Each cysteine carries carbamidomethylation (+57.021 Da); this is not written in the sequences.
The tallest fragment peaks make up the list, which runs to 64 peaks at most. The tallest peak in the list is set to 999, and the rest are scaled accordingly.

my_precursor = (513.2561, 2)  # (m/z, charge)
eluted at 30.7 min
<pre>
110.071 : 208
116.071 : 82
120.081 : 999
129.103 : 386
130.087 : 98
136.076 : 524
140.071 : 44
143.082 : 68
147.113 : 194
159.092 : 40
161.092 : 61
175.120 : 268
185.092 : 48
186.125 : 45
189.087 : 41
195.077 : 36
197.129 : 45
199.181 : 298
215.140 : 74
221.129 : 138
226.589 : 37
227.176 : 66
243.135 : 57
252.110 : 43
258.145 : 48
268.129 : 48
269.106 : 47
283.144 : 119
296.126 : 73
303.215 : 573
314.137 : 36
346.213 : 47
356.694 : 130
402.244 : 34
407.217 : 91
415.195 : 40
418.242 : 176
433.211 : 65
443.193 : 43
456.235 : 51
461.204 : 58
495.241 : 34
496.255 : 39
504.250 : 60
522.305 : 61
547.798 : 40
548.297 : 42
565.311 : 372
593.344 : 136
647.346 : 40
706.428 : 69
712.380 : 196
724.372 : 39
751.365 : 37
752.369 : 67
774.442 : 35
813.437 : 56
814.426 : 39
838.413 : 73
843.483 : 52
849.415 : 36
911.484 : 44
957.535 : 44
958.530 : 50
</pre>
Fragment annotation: y1 +R 175.120; y2 +K 303.215; y3 +D 418.242; y4 +F 565.311; y5 +F 712.380; y5^2+ 356.694; y6^2+ +T 407.217; b3 +[Gln->pyro-Glu]-QTT 314.137; b4 +F 461.204; b2-18 195.077; b3-18 296.126; b4-18 443.193; a2 185.092; a4 433.211; precursor-18^2+ 504.250; imm(F) 120.081
Sequence: [Gln->pyro-Glu]-QTTFFDKR
Posterior probability: 99%
Alternative assignments: -
PTMs: cyclisation to pyroglutamate on the N-terminus
Theoretical neutral mass: 1024.4978 Da
Precursor mass error: -0.1 ppm
Explained intensity: 45%
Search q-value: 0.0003
Precursor neutral mass: 1024.498 Da

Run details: The sample was taken from Arabidopsis thaliana. Sample details: strain: Col-0; genotype: wild type; treatment: 15N metabolic labelling. Digest: trypsin. Recorded with HCD fragmentation (instrument: Orbitrap Exploris 240).